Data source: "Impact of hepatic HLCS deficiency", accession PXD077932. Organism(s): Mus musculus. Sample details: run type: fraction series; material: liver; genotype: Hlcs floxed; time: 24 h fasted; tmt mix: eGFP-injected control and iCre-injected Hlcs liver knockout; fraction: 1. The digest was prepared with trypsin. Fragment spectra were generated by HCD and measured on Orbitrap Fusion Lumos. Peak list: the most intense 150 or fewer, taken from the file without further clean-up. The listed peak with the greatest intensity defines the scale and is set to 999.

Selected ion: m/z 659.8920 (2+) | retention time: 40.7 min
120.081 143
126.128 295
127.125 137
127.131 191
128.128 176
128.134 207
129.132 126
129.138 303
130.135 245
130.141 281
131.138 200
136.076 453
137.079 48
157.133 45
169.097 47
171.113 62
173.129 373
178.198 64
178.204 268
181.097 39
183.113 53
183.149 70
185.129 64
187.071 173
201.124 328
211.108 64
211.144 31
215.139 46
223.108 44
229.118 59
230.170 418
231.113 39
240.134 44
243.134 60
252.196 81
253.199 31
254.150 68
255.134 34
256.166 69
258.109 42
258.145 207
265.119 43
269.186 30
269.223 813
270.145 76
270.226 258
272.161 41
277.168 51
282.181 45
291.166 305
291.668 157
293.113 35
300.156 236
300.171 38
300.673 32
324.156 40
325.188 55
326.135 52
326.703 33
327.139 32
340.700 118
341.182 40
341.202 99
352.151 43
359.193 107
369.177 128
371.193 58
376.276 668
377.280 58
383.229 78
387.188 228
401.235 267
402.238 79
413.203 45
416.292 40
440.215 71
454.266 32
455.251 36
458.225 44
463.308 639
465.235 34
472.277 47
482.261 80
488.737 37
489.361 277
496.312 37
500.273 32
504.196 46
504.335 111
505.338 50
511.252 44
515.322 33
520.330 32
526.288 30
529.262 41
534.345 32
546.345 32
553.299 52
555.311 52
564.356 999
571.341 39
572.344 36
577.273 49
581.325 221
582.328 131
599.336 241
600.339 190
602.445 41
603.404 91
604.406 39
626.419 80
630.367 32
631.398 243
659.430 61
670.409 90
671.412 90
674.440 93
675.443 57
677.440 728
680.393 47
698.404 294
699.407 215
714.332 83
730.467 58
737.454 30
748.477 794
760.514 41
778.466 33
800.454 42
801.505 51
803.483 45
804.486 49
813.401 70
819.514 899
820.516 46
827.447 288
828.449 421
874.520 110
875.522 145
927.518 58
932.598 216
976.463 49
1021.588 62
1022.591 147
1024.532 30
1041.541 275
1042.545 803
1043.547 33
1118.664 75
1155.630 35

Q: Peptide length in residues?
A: Residue count: 11.

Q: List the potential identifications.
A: SLGEIAALTSK(+229.16) - confident

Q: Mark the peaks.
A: 376.276 = y1; 463.308 = y2; 564.356 = y3; 677.440 = y4; 748.477 = y5; 819.514 = y6; 932.598 = y7; 1118.664 = y9; 201.124 = b2; 258.145 = b3; 387.188 = b4; 500.273 = b5; 546.345 = y3-H2O; 659.430 = y4-H2O; 730.467 = y5-H2O; 801.505 = y6-H2O; 183.113 = b2-H2O; 240.134 = b3-H2O; 369.177 = b4-H2O; 482.261 = b5-H2O; 553.299 = b6-H2O; 173.129 = a2; 359.193 = a4; 472.277 = a5; 256.166 = int IAA; 300.156 = int LGE; 371.193 = int GEIA; 230.170 = intact tag; 126.128 = tag reporter; 127.125 = tag reporter; 127.131 = tag reporter; 128.128 = tag reporter; 128.134 = tag reporter; 129.132 = tag reporter; 129.138 = tag reporter; 130.135 = tag reporter; 130.141 = tag reporter; 131.138 = tag reporter; 377.280 = y1 13C; 820.516 = y6 13C

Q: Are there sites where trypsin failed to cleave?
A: No, none.

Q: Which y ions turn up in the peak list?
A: y1, y2, y3, y4, y5, y6, y7 and y9.

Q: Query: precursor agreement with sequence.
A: A theoretical m/z of 659.8926 puts the error at -0.9 ppm.